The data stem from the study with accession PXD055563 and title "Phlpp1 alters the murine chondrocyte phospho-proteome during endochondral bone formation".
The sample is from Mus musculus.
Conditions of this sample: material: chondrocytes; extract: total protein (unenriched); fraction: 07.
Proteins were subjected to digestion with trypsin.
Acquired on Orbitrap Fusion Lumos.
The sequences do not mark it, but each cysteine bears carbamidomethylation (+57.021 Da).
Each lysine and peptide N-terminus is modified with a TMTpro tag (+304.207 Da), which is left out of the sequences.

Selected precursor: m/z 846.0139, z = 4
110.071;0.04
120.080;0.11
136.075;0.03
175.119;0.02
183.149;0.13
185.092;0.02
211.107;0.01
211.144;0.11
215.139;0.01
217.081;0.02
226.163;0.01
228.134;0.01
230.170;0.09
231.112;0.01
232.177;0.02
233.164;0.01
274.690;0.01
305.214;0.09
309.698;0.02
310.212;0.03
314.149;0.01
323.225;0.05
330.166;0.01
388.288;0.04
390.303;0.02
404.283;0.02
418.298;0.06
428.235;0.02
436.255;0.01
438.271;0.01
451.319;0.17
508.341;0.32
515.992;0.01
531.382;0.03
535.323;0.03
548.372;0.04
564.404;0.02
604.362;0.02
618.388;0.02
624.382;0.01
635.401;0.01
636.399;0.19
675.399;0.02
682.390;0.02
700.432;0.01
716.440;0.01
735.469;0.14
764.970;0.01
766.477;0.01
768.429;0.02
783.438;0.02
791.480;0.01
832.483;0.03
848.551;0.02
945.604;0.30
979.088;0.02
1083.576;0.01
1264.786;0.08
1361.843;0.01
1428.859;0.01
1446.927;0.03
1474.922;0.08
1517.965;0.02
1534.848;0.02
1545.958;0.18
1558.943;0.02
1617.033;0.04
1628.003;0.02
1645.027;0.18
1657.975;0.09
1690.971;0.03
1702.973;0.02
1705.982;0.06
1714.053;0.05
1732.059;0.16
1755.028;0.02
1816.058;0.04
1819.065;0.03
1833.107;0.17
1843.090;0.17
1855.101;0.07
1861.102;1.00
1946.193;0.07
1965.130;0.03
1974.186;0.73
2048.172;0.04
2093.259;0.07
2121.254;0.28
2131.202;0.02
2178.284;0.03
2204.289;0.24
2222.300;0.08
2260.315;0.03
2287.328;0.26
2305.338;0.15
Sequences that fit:
- REIEKPIAVSELFTTLPIVQGK 0.99
PTMs: only the fixed ones
Molecular formula: C137[13C]21H265N31[15N]6O42
Calculated mass: 3380.0264 Da
Explained intensity: 78%
Bonds covered: 17 of 21
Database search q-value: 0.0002
Protein match: Ribonuclease P protein subunit p30 (Rpp30, O88796)
Residues: 46-67
Taxon: Mus musculus
Precursor neutral mass: 3380.026 Da
Explained peaks: y1 451.319; y1^2 226.163; y2 508.341; y3 636.399; y4 735.469; y5 848.551; y6 945.604; b4 832.483; b5 1264.786; b6 1361.843; b7 1474.922; b8 1545.958; b8^3 515.992; b9 1645.027; b10 1732.059; b11 1861.102; b12 1974.186; b13 2121.254; b14 2222.300; y3-H2O 618.388; y14-NH3 1819.065; b5-NH3^2 624.382; b8-NH3^2 764.970; b9-NH3 1628.003; b10-H2O 1714.053; b11-H2O 1843.090; b12-NH3^2 979.088; b14-H2O 2204.289; b15-H2O 2305.338; a7 1446.927; a8 1517.965; a9 1617.033; a11 1833.107; a12 1946.193; a13 2093.259; internal PI-CO 183.149; internal PI 211.144; internal TL 215.139; internal SE 217.081; internal VQ 228.134; internal PIV 310.212; internal SEL 330.166; internal PIVQ 438.271; imm(F) 120.080; intact tag 305.214